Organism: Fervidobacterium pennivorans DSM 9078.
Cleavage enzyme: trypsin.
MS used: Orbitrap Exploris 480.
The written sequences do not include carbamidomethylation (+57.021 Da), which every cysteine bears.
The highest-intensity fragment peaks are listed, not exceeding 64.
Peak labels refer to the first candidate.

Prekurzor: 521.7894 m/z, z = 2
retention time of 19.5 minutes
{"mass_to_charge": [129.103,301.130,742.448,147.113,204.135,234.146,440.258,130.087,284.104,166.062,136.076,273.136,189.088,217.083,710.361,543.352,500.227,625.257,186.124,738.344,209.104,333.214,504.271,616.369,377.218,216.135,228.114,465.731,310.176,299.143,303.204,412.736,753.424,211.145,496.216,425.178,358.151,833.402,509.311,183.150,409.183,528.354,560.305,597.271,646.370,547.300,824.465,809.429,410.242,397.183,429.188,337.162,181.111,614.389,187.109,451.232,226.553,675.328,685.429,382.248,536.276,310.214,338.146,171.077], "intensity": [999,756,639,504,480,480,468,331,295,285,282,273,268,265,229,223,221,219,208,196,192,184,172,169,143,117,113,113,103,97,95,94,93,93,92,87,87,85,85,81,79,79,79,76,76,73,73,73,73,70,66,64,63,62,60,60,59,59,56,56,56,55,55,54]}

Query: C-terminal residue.
K, lysine.

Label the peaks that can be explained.
y1: 147.113
y2: 234.146
y3: 333.214
y5: 543.352
y6: 614.389
y7: 685.429
y8: 742.448
y9 2+: 440.258
b2: 301.130
b3: 358.151
b4: 429.188
b5: 500.227
b6 2+: 299.143
b7: 710.361
b8: 809.429
y1-H2O: 129.103
y1-NH3: 130.087
y2-H2O: 216.135
a2: 273.136
internal PI-CO: 183.150
internal VS: 187.109
internal PI: 211.145
internal PIV: 310.214
internal HGAA: 337.162
imm(Y): 136.076

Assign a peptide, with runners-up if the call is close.
YHGAAPIVSK (almost certain, 99%)

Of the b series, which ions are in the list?
b2, b3, b4, b5, b6, b7 and b8.

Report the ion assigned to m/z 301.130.
Assignment for m/z 301.130: b2, i.e. the first 2 residues (YH), charge 1+.